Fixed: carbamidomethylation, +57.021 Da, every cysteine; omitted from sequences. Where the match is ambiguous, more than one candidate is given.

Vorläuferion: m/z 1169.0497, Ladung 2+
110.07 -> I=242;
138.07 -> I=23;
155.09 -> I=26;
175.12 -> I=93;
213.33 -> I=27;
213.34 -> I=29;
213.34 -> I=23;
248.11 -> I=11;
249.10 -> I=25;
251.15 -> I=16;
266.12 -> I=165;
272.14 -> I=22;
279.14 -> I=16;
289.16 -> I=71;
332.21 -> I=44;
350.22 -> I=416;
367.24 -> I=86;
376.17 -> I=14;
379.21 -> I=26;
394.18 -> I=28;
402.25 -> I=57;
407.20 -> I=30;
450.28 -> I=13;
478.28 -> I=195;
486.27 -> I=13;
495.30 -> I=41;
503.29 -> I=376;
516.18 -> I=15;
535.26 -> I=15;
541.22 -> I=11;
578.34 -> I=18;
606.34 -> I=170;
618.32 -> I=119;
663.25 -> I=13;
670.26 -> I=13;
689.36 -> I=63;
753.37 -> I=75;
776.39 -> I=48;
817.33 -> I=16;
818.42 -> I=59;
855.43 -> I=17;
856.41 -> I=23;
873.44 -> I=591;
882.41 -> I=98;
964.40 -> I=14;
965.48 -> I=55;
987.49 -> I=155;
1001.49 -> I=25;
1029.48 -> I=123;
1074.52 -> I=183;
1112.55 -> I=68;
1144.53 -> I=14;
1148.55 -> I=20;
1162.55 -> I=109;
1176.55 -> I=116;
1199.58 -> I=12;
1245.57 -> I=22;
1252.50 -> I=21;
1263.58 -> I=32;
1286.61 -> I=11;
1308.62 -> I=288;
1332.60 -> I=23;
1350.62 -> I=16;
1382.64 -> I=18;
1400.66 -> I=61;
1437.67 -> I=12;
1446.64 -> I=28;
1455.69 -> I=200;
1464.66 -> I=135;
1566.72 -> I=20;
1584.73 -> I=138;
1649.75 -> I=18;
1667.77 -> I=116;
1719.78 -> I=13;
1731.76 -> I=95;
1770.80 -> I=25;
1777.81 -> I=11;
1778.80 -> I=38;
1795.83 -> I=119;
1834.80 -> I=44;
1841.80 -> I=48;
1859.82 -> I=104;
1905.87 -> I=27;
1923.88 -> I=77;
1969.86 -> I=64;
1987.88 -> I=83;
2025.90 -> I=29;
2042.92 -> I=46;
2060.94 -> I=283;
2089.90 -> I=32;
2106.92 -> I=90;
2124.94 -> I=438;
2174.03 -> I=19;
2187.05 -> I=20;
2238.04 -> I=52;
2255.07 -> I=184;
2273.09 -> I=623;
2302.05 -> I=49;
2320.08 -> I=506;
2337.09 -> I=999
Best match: VLHQQM(ox)EFFSSNPSADTLNR
Confidence: 0.99
Modifications: oxidation on M6
Chemical formula: C100H153N29O34S
Mass error: -0.3 ppm
Explained intensity: 78%
Backbone bonds with an ion: 19 of 19
Fragment assignments: 110.07 = Imm-H | 175.12 = y(1) | 251.15 = int(LH) | 266.12 = int(HQ) | 272.14 = y(2)-NH3 | 289.16 = y(2) | 332.21 = b(3)-H2O | 350.22 = b(3) | 379.21 = int(LHQ) | 394.18 = int(HQQ) | 402.25 = y(3) | 450.28 = a(4) | 478.28 = b(4) | 486.27 = y(4)-NH3 | 503.29 = y(4) | 541.22 = int(HQQM(ox)) | 578.34 = a(5) | 606.34 = b(5) | 618.32 = y(5) | 689.36 = y(6) | 753.37 = b(6) | 776.39 = y(7) | 818.42 = b(7)-CH4SO | 855.43 = y(8)-H2O | 856.41 = y(8)-NH3 | 873.44 = y(8) | 882.41 = b(7) | 965.48 = b(8)-CH4SO | 987.49 = y(9) | 1001.49 = a(8) | 1029.48 = b(8) | 1074.52 = y(10) | 1112.55 = b(9)-CH4SO | 1144.53 = y(11)-NH3 | 1148.55 = a(9) | 1176.55 = b(9) | 1199.58 = b(10)-CH4SO | 1245.57 = b(10)-H2O | 1263.58 = b(10) | 1286.61 = b(11)-CH4SO | 1308.62 = y(12) | 1332.60 = b(11)-H2O | 1350.62 = b(11) | 1400.66 = b(12)-CH4SO | 1437.67 = y(13)-H2O | 1446.64 = b(12)-H2O | 1455.69 = y(13) | 1464.66 = b(12) | 1566.72 = y(14)-H2O | 1584.73 = y(14) | 1667.77 = y(15)-CH4SO | 1719.78 = b(15) | 1731.76 = y(15) | 1770.80 = b(16)-CH4SO | 1795.83 = y(16)-CH4SO | 1834.80 = b(16) | 1841.80 = y(16)-H2O | 1859.82 = y(16) | 1923.88 = y(17)-CH4SO | 1969.86 = y(17)-H2O | 1987.88 = y(17) | 2060.94 = y(18)-CH4SO | 2106.92 = y(18)-H2O | 2124.94 = y(18) | 2174.03 = y(19)-CH4SO | 2238.04 = y(19) | 2337.09 = parent

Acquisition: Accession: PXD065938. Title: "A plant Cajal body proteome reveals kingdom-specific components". Species of origin: Nicotiana benthamiana. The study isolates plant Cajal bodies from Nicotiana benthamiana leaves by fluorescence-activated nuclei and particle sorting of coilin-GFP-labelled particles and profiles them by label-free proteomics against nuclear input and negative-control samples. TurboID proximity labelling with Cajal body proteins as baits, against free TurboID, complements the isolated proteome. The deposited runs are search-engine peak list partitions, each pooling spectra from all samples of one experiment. Sample details: material: leaf; extract: streptavidin-enriched biotinylated proteins; treatment: biotin labelling; method: Q Exactive HF, top7; pooled peak list. The peptides come from proteins digested with trypsin. Fragment m/z values are singly charged equivalents where a charge could be assigned, and as recorded otherwise.